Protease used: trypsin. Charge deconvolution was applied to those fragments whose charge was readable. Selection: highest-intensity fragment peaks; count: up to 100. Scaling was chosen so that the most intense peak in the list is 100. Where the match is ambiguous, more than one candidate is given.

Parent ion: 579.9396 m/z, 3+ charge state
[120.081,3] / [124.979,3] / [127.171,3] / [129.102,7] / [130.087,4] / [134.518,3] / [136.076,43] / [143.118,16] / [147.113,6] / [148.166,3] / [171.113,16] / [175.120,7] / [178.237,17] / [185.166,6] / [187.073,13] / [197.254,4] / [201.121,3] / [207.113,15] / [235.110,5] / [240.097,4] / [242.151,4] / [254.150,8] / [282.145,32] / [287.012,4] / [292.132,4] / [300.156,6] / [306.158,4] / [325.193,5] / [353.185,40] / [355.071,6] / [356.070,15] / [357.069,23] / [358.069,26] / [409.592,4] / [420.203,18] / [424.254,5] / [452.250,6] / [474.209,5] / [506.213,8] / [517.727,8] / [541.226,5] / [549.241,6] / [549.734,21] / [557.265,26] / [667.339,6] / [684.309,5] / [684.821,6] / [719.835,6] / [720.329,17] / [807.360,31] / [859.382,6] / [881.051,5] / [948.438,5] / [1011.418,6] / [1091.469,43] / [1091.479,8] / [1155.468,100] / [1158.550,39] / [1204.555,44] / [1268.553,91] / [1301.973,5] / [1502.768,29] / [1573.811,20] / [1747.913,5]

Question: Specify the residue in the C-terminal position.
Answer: Residue: arginine (R).

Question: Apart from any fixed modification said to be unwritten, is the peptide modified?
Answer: Yep: oxidation on M10.

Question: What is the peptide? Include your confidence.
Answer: EGIAVLGSGM(+15.99)SYHNMR
Match confidence: 0.99

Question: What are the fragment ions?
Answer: immonium Y 136.076; GI-CO internal 143.118; GI internal 171.113; y1 175.120; b2 187.073; GIA internal 242.151; b3-H2O 282.145; b3 300.156; y2 306.158; b4-H2O 353.185; y3 420.203; b5-H2O 452.250; y8++ 506.213; y9-CH4SO++ 517.727; y9++ 549.734; y4 557.265; y12++ 684.309; y13++ 719.835; y5 720.329; y6 807.360; y8 1011.418; y10-CH4SO 1091.469; y10 1155.468; y11-CH4SO 1204.555; y11 1268.553

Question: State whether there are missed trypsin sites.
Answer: None.

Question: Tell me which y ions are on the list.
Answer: y1, y2, y3, y4, y5, y6, y8, y9, y10, y11, y12 and y13.

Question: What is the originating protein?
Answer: 4,5-DOPA dioxygenase extradiol-like (LOC113492268, A0A7E5VB48, Trichoplusia ni), residues 199 to 214 (not unique: other genes encoding it, 1).

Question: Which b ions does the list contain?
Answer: b2 and b3.